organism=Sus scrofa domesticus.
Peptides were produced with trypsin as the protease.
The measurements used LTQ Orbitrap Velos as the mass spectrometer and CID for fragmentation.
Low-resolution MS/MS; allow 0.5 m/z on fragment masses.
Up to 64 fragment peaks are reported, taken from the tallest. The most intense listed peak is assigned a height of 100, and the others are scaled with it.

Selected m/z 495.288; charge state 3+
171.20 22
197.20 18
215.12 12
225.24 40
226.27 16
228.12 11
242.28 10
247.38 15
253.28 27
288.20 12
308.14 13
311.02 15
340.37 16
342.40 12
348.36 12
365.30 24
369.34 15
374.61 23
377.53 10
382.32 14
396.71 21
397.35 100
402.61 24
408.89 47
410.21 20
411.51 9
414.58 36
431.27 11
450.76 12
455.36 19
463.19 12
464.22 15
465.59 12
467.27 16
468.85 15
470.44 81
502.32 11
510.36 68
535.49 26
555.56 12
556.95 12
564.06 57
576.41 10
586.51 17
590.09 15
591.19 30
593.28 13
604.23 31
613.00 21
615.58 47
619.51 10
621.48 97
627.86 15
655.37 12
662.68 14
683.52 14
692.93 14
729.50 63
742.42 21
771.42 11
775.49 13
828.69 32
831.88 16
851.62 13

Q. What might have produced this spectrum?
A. ELDGIKVNLQNLK
Conf.: secure

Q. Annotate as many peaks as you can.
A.
397.35	b4-H2O
621.48	y11^2
510.36	b5-H2O
729.50	y6
564.06	y10^2
615.58	y5
225.24	b2-H2O
828.69	y7
604.23	b11-H2O^2
535.49	y9^2
365.30	y6^2
340.37	b3-H2O
502.32	y4

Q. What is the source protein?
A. Leucine zipper protein 2 (LUZP2, A0A8D0WZU1), residues 51 to 63.

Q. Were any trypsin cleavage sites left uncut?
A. 1, after K6.

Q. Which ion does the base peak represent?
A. The peak at m/z 397.35 is assigned to b4-H2O, which represents the first 4 residues (ELDG), charge 1+ after loss of water.

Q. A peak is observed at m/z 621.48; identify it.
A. Ion: y11^2. m/z: 621.48. Corresponds to the last 11 residues (DGIKVNLQNLK), charge 2+.